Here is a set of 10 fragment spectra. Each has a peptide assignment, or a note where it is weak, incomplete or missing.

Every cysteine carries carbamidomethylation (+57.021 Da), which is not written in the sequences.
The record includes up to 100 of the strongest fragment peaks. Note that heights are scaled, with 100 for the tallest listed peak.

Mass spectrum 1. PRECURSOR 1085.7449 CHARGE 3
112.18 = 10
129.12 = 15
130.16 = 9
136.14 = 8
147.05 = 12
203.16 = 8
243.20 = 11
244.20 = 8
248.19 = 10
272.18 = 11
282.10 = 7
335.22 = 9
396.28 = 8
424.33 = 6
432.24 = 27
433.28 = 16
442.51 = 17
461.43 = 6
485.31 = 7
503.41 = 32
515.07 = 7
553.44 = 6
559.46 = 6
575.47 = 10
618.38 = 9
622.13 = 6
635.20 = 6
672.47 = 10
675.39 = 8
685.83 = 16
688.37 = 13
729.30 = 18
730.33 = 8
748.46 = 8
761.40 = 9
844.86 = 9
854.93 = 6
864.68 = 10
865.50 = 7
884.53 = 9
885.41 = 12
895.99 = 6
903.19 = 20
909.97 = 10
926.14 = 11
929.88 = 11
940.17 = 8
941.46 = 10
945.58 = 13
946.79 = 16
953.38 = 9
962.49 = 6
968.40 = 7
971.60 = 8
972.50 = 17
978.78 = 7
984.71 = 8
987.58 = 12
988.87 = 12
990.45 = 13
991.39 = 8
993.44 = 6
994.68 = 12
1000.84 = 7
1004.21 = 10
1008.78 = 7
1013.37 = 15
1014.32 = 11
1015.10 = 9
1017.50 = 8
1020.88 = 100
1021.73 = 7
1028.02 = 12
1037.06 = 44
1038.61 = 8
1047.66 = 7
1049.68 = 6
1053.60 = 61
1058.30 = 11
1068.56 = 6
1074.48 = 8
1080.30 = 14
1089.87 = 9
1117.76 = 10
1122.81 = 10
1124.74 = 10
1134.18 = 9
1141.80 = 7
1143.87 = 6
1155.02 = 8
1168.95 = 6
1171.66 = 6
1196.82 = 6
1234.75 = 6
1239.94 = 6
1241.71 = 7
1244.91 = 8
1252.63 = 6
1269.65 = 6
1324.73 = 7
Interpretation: SDEENLKEECS[Phospho]S[Phospho]TESTQQEHEDAPSTK
Match confidence: 35%
Close rivals: SDEENLKEECS[Phospho]ST[Phospho]ESTQQEHEDAPSTK, 15%; SDEENLKEECSS[Phospho]T[Phospho]ESTQQEHEDAPSTK, 15%; SDEENLKEECS[Phospho]STES[Phospho]TQQEHEDAPSTK, 10%
The site of the modification is ambiguous.
Precursor neutral mass: 3254.213 Da
Peaks accounted for for the leading candidate:
147.05 → y1
248.19 → y2
335.22 → y3
432.24 → y4
503.41 → y5
618.38 → y6
884.53 → y8
1013.37 → y9
1269.65 → y11
685.83 → y12²⁺
844.86 → y15²⁺
203.16 → b2
688.37 → b6
945.58 → b8
1074.48 → b9
1058.30 → b17²⁺
1037.06 → b26³⁺
129.12 → y1-H2O
485.31 → y5-H2O
1252.63 → y11-NH3
962.49 → y17-H3PO4²⁺
1171.66 → y20-H3PO4²⁺
1008.78 → b17-H3PO4²⁺
729.30 → y13²⁺ or y7-H2O
1014.32 → y9 13C

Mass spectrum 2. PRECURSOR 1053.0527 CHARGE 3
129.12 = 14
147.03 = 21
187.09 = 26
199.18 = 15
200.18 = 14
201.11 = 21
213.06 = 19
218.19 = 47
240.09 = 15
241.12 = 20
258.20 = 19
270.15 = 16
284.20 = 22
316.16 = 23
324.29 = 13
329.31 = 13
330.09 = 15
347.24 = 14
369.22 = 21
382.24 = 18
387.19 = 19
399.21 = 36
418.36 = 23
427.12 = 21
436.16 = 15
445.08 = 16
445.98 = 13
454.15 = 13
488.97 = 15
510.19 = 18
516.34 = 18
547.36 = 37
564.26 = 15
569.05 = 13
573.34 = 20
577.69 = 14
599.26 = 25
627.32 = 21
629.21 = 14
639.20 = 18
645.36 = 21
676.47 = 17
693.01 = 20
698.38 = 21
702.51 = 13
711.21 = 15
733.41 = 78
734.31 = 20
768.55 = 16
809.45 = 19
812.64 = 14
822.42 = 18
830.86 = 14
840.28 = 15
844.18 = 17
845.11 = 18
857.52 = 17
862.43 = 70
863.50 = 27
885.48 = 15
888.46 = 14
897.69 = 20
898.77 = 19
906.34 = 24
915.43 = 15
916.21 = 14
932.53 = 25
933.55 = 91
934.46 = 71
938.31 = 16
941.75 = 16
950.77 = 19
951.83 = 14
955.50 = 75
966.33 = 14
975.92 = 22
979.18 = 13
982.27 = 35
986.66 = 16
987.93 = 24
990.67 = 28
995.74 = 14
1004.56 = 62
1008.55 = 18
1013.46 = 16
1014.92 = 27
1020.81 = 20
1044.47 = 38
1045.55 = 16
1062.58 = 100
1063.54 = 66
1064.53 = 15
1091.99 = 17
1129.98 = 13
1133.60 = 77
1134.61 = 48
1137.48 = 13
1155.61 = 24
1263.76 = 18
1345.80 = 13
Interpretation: EGSS[Phospho]EKEEGEQEEGET[Phospho]EAEAEGEEAEAK
Match confidence: 45%
Close rivals: EGS[Phospho]SEKEEGEQEEGET[Phospho]EAEAEGEEAEAK, 35%; EGS[Phospho]S[Phospho]EKEEGEQEEGETEAEAEGEEAEAK, 15%
The site of the modification is ambiguous.
Species: Homo sapiens; Precursor neutral mass: 3156.136 Da
Peaks accounted for for the leading candidate:
218.19 → y2
347.24 → y3
418.36 → y4
547.36 → y5
676.47 → y6
733.41 → y7
862.43 → y8
933.55 → y9
1062.58 → y10
1133.60 → y11
1008.55 → y18²⁺
187.09 → b2
698.38 → b6
1013.46 → b9
329.31 → y3-H2O
1044.47 → b10-H3PO4
915.43 → b9-H3PO4 or y9-H2O
1020.81 → precursor-H3PO4³⁺
734.31 → y7 13C
863.50 → y8 13C
1063.54 → y10 13C
1134.61 → y11 13C

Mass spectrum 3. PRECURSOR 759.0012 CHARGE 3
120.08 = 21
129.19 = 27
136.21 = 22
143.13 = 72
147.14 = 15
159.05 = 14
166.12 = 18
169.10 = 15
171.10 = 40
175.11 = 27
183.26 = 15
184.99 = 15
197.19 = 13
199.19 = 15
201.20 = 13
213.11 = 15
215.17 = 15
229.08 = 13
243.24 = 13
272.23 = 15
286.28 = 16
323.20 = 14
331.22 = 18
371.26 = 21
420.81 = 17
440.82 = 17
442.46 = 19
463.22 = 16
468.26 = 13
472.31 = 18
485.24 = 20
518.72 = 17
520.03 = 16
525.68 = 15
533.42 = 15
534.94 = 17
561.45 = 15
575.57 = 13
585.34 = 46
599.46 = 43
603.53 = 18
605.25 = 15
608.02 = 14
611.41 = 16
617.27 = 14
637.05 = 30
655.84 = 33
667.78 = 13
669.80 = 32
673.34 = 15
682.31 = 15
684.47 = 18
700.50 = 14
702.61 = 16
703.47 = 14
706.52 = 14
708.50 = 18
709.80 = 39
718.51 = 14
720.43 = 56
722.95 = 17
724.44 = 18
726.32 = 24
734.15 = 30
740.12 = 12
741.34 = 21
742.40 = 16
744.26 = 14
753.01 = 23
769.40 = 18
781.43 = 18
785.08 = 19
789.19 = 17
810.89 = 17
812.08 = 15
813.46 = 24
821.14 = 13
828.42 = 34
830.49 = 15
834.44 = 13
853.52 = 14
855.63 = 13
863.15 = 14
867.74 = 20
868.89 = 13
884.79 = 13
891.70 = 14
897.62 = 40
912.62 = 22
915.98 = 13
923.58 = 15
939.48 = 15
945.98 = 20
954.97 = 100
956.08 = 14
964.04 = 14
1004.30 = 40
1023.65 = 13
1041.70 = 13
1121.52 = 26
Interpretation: AVDS[Phospho]S[Phospho]SEEIEVEVPVVDRR
Match confidence: 70%
Close rivals: AVDS[Phospho]SS[Phospho]EEIEVEVPVVDRR, 20%; AVDSS[Phospho]S[Phospho]EEIEVEVPVVDRR, 10%
The site of the modification is ambiguous.
Species: Homo sapiens; Precursor neutral mass: 2273.982 Da
Peaks accounted for for the leading candidate:
175.11 → y1
331.22 → y2
741.34 → y6
534.94 → y9²⁺
599.46 → y10²⁺
655.84 → y11²⁺
720.43 → y12²⁺
785.08 → y13²⁺
828.42 → y14²⁺
171.10 → b2
1004.30 → y17-H3PO4²⁺
143.13 → a2

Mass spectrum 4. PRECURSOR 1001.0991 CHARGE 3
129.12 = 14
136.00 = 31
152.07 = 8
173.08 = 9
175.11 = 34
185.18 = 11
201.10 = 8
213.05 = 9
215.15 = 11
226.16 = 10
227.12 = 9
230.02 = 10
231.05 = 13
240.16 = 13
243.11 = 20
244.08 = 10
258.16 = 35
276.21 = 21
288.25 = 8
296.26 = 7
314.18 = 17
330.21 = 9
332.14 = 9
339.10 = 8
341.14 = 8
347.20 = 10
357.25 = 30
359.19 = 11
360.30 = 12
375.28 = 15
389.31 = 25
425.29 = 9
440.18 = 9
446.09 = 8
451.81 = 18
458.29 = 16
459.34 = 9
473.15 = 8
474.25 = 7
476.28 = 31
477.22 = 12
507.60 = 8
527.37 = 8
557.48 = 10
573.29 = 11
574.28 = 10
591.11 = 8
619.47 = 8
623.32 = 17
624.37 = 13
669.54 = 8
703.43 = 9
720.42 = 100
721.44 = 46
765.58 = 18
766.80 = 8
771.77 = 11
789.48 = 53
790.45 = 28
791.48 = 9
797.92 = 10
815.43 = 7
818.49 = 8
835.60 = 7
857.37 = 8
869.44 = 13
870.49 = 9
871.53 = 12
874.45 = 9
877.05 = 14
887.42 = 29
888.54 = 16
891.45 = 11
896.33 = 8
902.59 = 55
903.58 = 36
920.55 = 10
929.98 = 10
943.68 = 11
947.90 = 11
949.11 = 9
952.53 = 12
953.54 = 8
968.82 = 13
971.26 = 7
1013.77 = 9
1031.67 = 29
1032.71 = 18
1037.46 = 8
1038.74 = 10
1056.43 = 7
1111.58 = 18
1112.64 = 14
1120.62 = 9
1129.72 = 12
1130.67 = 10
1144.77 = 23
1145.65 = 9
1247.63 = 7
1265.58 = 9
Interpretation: SSTVTSDDNDNEYTTELELS[Phospho]PFSTIR
Match confidence: 99%
Calculated monoisotopic mass: 3000.2761 Da; Bonds covered: 9 of 25; Species: Homo sapiens; Precursor neutral mass: 3000.275 Da; Residues whose order the peaks leave open: S1-T3, T5-E12, Y13-T14, T15-L19, F22-S23, I25-R26
Peaks accounted for:
288.25 → y2
389.31 → y3
623.32 → y5
720.42 → y6
887.42 → y7
276.21 → b3
375.28 → b4
1265.58 → b12
765.58 → b14²⁺
703.43 → y6-NH3
789.48 → y7-H3PO4
902.59 → y8-H3PO4
1031.67 → y9-H3PO4
1111.58 → y9-H2O
258.16 → b3-H2O
357.25 → b4-H2O
1247.63 → b12-H2O
871.53 → b16-H2O²⁺
347.20 → a4
175.11 → y1 or b2
458.29 → b5-H2O or y4-H2O
476.28 → y4 or b5
968.82 → precursor-H3PO4³⁺
136.00 → immonium Y
721.44 → y6 13C
790.45 → y7-H3PO4 13C
888.54 → y7 13C
903.58 → y8-H3PO4 13C
1032.71 → y9-H3PO4 13C
1112.64 → y9-H2O 13C

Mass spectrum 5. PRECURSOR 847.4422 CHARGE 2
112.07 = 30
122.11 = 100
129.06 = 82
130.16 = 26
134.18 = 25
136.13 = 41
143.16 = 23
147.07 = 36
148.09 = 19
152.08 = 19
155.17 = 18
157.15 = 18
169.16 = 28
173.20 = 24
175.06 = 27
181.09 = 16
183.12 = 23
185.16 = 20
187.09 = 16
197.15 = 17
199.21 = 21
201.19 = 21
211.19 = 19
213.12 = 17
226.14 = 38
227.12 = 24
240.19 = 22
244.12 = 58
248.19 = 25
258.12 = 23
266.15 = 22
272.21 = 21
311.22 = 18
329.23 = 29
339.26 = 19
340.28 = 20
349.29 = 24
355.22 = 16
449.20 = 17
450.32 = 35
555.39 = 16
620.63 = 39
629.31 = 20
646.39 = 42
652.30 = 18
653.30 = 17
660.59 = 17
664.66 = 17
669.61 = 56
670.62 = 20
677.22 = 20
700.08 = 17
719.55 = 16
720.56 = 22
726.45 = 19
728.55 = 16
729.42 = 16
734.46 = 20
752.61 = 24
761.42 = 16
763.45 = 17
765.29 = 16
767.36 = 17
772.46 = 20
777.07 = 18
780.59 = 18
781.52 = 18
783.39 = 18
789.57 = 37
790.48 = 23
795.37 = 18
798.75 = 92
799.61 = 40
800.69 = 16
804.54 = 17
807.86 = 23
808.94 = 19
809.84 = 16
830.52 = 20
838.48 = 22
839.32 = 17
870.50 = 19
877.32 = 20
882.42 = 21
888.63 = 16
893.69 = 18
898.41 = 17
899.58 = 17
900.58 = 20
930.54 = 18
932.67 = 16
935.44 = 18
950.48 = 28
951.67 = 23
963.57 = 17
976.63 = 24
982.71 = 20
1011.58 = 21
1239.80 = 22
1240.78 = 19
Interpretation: VGSLPLEKGS[Phospho]PVTTTK
Match confidence: 98%
Calculated monoisotopic mass: 1692.8699 Da; Bonds covered: 9 of 15; Species: Homo sapiens; Precursor neutral mass: 1692.870 Da; Residues whose order the peaks leave open: V1-G2, P5-K8, G9-S10, P11-V12
Peaks accounted for:
147.07 → y1
248.19 → y2
349.29 → y3
450.32 → y4
646.39 → y6
870.50 → y8
669.61 → y12²⁺
157.15 → b2
244.12 → b3
795.37 → y7-H2O
772.46 → y8-H3PO4
900.58 → y9-H3PO4
1239.80 → y12-H3PO4
226.14 → b3-H2O
339.26 → b4-H2O
950.48 → b10-H3PO4
129.06 → a2
329.23 → a4
620.63 → y12-H3PO4²⁺ or y11²⁺
798.75 → precursor-H3PO4²⁺
838.48 → precursor-H2O²⁺

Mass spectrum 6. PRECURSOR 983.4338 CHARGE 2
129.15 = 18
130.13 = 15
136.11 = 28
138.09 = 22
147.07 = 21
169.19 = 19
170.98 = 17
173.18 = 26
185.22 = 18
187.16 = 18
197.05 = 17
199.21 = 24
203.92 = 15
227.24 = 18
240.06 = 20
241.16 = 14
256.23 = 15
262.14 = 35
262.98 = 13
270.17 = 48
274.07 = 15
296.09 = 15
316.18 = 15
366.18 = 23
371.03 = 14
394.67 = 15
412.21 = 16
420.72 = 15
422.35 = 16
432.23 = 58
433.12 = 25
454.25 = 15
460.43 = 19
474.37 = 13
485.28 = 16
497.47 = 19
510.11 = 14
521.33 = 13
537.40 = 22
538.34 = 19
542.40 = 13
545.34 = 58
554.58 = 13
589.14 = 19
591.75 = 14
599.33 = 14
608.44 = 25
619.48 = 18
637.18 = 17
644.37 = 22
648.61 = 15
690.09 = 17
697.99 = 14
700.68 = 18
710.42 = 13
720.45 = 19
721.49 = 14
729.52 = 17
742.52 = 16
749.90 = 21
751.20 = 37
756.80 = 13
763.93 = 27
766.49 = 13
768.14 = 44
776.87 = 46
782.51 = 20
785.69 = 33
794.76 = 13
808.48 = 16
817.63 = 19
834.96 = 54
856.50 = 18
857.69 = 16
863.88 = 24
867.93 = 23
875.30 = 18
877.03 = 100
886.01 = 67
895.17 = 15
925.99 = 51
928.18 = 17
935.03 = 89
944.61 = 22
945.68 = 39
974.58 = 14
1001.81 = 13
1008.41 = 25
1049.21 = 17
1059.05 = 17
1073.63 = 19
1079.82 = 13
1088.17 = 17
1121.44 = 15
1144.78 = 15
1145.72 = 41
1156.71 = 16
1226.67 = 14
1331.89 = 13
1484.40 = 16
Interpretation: S[Phospho]LSTS[Phospho]GESLYHVLGLDK
Match confidence: 65%
Close rivals: SLS[Phospho]TS[Phospho]GESLYHVLGLDK, 10%; S[Phospho]LST[Phospho]SGESLYHVLGLDK, 10%; S[Phospho]LSTSGES[Phospho]LYHVLGLDK, 5%
The site of the modification is ambiguous.
Species: Homo sapiens; Precursor neutral mass: 1964.853 Da
Peaks accounted for for the leading candidate:
147.07 → y1
262.14 → y2
432.23 → y4
545.34 → y5
644.37 → y6
944.61 → y8
1144.78 → y10
768.14 → b13²⁺
129.15 → y1-H2O
751.20 → y14-H3PO4²⁺
270.17 → b3-H3PO4
974.58 → precursor-H2O²⁺
136.11 → immonium Y

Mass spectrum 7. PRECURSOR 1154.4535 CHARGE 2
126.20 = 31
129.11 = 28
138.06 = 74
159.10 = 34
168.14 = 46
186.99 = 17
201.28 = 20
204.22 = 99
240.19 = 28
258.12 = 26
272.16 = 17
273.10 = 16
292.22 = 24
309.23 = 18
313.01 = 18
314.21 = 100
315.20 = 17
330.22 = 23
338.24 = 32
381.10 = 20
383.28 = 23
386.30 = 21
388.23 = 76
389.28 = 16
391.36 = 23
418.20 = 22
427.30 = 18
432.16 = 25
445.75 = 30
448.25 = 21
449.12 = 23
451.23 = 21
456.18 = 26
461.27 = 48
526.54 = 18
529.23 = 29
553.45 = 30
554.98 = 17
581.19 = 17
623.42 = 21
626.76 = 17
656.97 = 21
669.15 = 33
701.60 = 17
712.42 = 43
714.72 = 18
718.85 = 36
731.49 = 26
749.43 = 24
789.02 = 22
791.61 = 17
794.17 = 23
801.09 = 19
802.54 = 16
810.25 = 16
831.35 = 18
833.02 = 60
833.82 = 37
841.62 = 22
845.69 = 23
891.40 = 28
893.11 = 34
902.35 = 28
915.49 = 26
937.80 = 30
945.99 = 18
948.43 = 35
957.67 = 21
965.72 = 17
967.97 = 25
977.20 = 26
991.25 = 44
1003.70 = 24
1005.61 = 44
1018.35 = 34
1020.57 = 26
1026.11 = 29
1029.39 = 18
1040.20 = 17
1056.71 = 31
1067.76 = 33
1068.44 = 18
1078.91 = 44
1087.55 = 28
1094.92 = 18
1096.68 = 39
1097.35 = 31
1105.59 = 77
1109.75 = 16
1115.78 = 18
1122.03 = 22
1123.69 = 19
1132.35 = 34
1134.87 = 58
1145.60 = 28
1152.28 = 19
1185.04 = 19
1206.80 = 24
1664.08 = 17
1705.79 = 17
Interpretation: TGVTSTSDS[Phospho]EEEGDDQEGEKK
Match confidence: 40%
Close rivals: TGVT[Phospho]STSDSEEEGDDQEGEKK, 15%; TGVTS[Phospho]TSDSEEEGDDQEGEKK, 15%; T[Phospho]GVTSTSDSEEEGDDQEGEKK, 15%
The site of the modification is ambiguous.
Precursor neutral mass: 2306.892 Da
Peaks accounted for for the leading candidate:
461.27 → y4
948.43 → y8
1005.61 → y9
1134.87 → y10
1026.11 → y18²⁺
159.10 → b2
258.12 → b3
749.43 → b8
129.11 → y1-H2O
386.30 → y3-H2O
789.02 → y14-H3PO4²⁺
977.20 → y18-H3PO4²⁺
240.19 → b3-H2O
529.23 → b6-H2O
418.20 → a5
731.49 → b8-H2O or y13-H3PO4²⁺
1105.59 → precursor-H3PO4²⁺
1145.60 → precursor-H2O²⁺

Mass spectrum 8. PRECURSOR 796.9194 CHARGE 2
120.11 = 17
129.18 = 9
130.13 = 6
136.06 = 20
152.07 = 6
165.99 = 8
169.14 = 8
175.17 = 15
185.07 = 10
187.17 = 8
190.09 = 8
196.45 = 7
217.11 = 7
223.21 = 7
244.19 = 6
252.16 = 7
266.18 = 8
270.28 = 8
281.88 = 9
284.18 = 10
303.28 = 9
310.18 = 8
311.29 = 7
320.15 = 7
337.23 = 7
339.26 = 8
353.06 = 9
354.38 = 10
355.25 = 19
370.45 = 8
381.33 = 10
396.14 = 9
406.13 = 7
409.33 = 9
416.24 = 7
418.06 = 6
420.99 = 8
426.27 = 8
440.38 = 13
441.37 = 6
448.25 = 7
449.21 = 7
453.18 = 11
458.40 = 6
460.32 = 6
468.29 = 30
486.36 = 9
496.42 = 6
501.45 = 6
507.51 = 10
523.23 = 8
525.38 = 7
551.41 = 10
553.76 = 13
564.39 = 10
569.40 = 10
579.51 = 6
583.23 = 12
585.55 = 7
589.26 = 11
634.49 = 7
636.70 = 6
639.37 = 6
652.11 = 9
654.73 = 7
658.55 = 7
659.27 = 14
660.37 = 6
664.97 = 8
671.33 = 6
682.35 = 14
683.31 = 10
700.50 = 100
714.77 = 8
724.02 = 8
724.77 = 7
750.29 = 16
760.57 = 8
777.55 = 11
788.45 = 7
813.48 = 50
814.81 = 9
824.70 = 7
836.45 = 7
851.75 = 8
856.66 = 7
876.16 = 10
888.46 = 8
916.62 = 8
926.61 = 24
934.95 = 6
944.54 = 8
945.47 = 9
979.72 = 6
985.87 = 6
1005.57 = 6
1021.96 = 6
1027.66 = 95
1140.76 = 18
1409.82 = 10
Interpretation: LS[Phospho]TAITLLPLEEGR
Match confidence: 70%
Close rivals: LST[Phospho]AITLLPLEEGR, 30%
The site of the modification is ambiguous.
Species: Homo sapiens; Precursor neutral mass: 1591.824 Da
Peaks accounted for for the leading candidate:
175.17 → y1
700.50 → y6
813.48 → y7
926.61 → y8
1027.66 → y9
1140.76 → y10
453.18 → b4
284.18 → b3-H3PO4
355.25 → b4-H3PO4
468.29 → b5-H3PO4
569.40 → b6-H3PO4
1005.57 → b10-H3PO4
639.37 → a6
682.35 → y6-H2O or b7-H3PO4

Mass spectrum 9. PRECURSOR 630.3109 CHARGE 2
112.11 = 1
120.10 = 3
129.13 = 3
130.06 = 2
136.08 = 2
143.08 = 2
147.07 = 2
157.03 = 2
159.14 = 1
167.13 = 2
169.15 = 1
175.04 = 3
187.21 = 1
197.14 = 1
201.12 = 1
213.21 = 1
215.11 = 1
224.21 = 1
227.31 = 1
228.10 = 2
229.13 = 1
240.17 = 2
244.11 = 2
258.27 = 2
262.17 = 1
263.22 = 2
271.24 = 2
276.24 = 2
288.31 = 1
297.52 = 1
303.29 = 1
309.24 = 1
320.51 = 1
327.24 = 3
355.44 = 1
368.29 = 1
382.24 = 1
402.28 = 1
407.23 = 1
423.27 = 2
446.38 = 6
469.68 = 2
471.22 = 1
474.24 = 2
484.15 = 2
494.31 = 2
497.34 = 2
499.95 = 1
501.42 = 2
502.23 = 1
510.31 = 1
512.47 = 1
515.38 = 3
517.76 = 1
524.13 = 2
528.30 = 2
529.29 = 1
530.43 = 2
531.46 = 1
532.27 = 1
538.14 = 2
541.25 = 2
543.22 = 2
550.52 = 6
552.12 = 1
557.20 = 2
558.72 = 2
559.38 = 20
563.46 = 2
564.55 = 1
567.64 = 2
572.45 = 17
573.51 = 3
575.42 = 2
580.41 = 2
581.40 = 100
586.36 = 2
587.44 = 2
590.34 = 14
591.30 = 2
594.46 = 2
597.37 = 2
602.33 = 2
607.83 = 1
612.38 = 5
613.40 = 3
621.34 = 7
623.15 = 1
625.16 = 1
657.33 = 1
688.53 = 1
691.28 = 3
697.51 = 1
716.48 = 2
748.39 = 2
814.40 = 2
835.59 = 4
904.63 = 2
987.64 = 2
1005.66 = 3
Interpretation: RTS[Phospho]FLEGTLR
Match confidence: 85%
Close rivals: RT[Phospho]SFLEGTLR, 15%
The site of the modification is ambiguous.
Calculated monoisotopic mass: 1258.6071 Da; Bonds covered: 4 of 9; Species: Homo sapiens; Precursor neutral mass: 1258.607 Da; Residues whose order the peaks leave open: R1-S3, L5-E6, G7-L9
Peaks accounted for for the leading candidate:
175.04 → y1
446.38 → y4
835.59 → y7
572.45 → b4
904.63 → y8-H3PO4
1005.66 → y9-H3PO4
327.24 → b3-H3PO4
474.24 → b4-H3PO4
987.64 → b9-H3PO4
494.31 → b9-H3PO4²⁺
129.13 → a1
581.40 → precursor-H3PO4²⁺
120.10 → immonium F
573.51 → b4 13C

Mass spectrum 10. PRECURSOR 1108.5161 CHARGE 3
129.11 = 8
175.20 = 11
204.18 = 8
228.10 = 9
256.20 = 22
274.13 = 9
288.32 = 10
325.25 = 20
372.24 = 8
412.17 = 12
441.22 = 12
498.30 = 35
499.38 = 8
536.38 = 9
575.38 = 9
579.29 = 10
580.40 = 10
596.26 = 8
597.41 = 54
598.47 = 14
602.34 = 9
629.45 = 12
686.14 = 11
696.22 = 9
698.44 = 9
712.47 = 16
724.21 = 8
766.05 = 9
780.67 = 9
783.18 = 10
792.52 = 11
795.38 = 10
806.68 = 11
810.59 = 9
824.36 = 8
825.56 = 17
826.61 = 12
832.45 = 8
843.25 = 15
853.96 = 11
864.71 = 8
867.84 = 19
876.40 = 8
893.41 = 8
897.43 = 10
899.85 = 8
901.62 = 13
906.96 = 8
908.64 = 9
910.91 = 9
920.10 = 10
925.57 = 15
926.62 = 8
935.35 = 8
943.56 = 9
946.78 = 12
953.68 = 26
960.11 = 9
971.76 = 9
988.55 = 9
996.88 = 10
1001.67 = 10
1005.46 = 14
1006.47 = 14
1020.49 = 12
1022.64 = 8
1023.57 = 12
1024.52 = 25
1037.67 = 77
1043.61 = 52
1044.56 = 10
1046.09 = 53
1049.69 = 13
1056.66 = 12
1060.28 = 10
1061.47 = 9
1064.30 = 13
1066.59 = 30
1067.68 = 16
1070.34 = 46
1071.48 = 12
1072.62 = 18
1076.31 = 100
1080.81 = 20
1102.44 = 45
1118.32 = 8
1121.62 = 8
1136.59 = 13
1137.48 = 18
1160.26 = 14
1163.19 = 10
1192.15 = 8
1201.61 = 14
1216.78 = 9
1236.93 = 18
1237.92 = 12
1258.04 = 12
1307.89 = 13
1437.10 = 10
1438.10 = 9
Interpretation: RVS[Phospho]SSS[Phospho]ELDLPSGDHCEAGLLQLDVPLLR
Match confidence: 30%
Close rivals: RVS[Phospho]SS[Phospho]SELDLPSGDHCEAGLLQLDVPLLR, 20%; RVSS[Phospho]SS[Phospho]ELDLPSGDHCEAGLLQLDVPLLR, 15%; RVSSS[Phospho]S[Phospho]ELDLPSGDHCEAGLLQLDVPLLR, 15%
The site of the modification is ambiguous.
Precursor neutral mass: 3322.526 Da
Peaks accounted for for the leading candidate:
175.20 → y1
288.32 → y2
498.30 → y4
597.41 → y5
712.47 → y6
825.56 → y7
1066.59 → y9
1236.93 → y11
1307.89 → y12
867.84 → y15²⁺
1102.44 → y20²⁺
256.20 → b2
893.41 → b7
1006.47 → b8
864.71 → b15²⁺
1049.69 → y9-NH3
325.25 → b3-H3PO4
412.17 → b4-H3PO4
795.38 → b7-H3PO4
1136.59 → b10-H3PO4
960.11 → b17-H3PO4²⁺
579.29 → b5-H2O or y5-H2O
953.68 → y8 or y17²⁺
1076.31 → precursor-H3PO4³⁺
598.47 → y5 13C
1067.68 → y9 13C
1237.92 → y11 13C

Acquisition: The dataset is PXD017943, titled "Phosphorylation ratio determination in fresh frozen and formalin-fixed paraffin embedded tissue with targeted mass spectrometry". This one is from Homo sapiens. MS used: Orbitrap Fusion Lumos. The fragment scans are low resolution (about ±0.5 m/z).